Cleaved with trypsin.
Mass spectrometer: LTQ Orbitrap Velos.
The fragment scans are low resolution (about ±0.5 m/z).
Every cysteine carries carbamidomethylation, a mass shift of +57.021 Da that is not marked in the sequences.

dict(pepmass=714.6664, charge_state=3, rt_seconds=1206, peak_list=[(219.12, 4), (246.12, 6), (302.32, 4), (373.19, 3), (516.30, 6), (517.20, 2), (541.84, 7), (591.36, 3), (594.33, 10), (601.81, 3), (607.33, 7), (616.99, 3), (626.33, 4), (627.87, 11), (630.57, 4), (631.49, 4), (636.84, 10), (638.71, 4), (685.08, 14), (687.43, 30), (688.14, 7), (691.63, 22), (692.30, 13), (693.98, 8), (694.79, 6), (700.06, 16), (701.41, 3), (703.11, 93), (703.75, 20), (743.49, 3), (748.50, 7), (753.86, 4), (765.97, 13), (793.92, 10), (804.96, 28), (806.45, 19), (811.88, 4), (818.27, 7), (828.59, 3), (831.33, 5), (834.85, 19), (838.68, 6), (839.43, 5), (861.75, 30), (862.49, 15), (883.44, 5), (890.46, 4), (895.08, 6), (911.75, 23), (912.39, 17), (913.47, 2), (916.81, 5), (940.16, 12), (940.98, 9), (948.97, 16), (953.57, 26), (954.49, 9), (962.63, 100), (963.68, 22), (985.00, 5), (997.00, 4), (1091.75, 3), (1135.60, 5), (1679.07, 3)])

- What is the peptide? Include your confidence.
  AM[Oxidation]TTLNIQYGDSARQDDAR
Certainty: firm

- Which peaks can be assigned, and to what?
    246.12 y2
  831.33 y7
  804.96 y14²⁺
  861.75 y15²⁺
  911.75 y16²⁺
  962.63 y17²⁺
  219.12 b2
  692.30 b13²⁺
  948.97 b17²⁺
  953.57 y17-H2O²⁺
  516.30 b5-H2O
  940.16 b17-H2O²⁺

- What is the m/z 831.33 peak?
  The peak at m/z 831.33 is the ion y7, which here means the last 7 residues (ARQDDAR), charge 1+.

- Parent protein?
  RCG26094, isoform CRA_b (rCG_26094, A6I2Z8), residues 83 to 101; it is shared, with other genes numbering 1.